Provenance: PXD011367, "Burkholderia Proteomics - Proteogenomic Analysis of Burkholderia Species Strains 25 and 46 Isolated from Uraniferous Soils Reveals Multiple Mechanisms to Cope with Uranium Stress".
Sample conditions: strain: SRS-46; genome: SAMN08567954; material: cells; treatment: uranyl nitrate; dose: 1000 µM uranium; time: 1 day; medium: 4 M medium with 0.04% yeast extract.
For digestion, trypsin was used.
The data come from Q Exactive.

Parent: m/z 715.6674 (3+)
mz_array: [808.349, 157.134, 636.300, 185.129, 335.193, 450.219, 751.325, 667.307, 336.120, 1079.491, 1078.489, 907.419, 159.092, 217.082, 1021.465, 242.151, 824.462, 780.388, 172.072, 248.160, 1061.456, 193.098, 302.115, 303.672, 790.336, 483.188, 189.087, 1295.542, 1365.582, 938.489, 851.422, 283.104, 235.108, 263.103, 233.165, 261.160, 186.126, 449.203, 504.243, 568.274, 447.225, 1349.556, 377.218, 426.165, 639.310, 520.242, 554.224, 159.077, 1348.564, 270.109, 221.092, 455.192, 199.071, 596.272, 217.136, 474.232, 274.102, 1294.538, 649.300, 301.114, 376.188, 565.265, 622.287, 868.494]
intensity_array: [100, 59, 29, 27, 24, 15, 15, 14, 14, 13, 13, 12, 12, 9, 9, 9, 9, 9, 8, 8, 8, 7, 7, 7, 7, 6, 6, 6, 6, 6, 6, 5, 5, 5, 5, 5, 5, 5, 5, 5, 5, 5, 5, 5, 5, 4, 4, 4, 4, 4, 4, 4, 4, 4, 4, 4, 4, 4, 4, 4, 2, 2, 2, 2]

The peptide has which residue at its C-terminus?
Lysine (K).

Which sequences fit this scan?
ALGYDFIASEGNVGDWDSTK
Estimated probability: 0.99

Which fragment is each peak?
808.35 y(7) | 157.13 a(2) | 636.30 y(5) | 185.13 b(2) | 335.19 y(3) | 450.22 y(4) | 751.33 y(6) | 667.31 b(6) | 336.12 internal GYD | 1079.49 y(10) isotope | 1078.49 y(10) | 907.42 y(8) | 159.09 y(3)-H2O²⁺ | 217.08 internal SE | 1021.47 y(9) | 242.15 b(3) | 780.39 b(7) | 172.07 internal GN | 248.16 y(2) | 1061.46 y(10)-NH3 | 193.10 internal GY-CO | 302.12 internal DW | 790.34 y(7)-H2O | 483.19 internal GYDF | 189.09 internal ST | 1365.58 y(13) | 851.42 b(8) | 283.10 internal EGN-H2O | 235.11 internal DF-CO | 263.10 internal DF | 233.17 internal FI-CO | 261.16 internal FI | 449.20 internal LGYD | 447.23 internal DFIA | 1349.56 y(13)-NH3 isotope | 426.17 internal YDF | 520.24 b(5) | 159.08 internal AS | 1348.56 y(13)-NH3 | 221.09 internal GY | 199.07 internal SE-H2O | 274.10 internal SEG | 1294.54 y(12) | 649.30 b(6)-H2O | 301.11 internal EGN | 376.19 internal DFI

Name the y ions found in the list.
y2, y3, y4, y5, y6, y7, y8, y9, y10, y12 and y13.

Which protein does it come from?
3-ketoacyl-ACP reductase (VL15_32255, A0A0J5WJU3, Burkholderia cepacia), residues 50 to 69; the same sequence is also encoded elsewhere (other genes: 3).

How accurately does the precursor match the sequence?
Calc. m/z 715.6639, error +4.9 ppm.

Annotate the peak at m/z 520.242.
m/z: 520.242 | Ion: b(5) | Description: the first 5 residues (ALGYD), charge 1+